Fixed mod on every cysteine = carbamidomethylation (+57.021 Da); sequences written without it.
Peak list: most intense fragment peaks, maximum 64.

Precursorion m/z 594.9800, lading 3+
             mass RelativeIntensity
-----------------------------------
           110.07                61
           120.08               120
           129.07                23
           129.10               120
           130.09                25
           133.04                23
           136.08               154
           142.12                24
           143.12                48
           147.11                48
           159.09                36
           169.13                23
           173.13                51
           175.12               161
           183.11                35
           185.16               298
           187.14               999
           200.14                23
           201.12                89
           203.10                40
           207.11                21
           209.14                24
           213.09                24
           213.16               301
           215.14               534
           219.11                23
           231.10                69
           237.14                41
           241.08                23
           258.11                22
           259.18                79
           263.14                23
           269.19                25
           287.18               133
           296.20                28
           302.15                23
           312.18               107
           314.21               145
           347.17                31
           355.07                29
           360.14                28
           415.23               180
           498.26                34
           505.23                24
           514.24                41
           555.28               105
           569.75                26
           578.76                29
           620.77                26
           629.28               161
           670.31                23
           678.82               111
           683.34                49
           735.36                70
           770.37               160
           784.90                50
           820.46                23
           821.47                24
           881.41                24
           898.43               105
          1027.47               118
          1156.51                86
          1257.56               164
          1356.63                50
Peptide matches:
#1 TLVLVTEEQSQGWHR (confidence 90%)
Modified residues: none
Elemental formula: C78H123N23O25
Theoretical neutral mass: 1781.9060 Da
Explained intensity: 77%
Source protein: T-cell antigen CD7 (CD7, P09564)
Protein positions: 127-141
Protein's organism: Homo sapiens
Order not fixed by the main ion series: T1-L2
Assigned peaks: y1 = 175.12 | y2 = 312.18 | y3 = 498.26 | y4 = 555.28 | y5 = 683.34 | y6 = 770.37 | y7 = 898.43 | y8 = 1027.47 | y8^2+ = 514.24 | y9 = 1156.51 | y9^2+ = 578.76 | y10 = 1257.56 | y10^2+ = 629.28 | y11 = 1356.63 | y11^2+ = 678.82 | y12^2+ = 735.36 | y13^2+ = 784.90 | b2 = 215.14 | b3 = 314.21 | y7-NH3 = 881.41 | y8-H2O^2+ = 505.23 | y9-H2O^2+ = 569.75 | y10-NH3^2+ = 620.77 | y11-NH3^2+ = 670.31 | b3-H2O = 296.20 | a2 = 187.14 | int VT-CO = 173.13 | int VT-H2O = 183.11 | int LV-CO = 185.16 | int VT = 201.12 | int TE-CO = 203.10 | int TE-H2O = 213.09 | int LV = 213.16 | int TE = 231.10 | int EQ = 258.11 | int TEE = 360.14 | Imm-H = 110.07 | Imm-W = 159.09

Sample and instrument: Sample origin: Homo sapiens. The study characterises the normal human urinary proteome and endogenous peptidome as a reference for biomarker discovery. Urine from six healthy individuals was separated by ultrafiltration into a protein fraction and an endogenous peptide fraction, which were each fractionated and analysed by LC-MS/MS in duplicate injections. Sample conditions: material: urine; clinical group: healthy; extract: protein fraction (ultrafiltration retentate, digested); fraction: fraction 6; method: LC-MS/MS, Q Exactive. How were the ions fragmented? By HCD.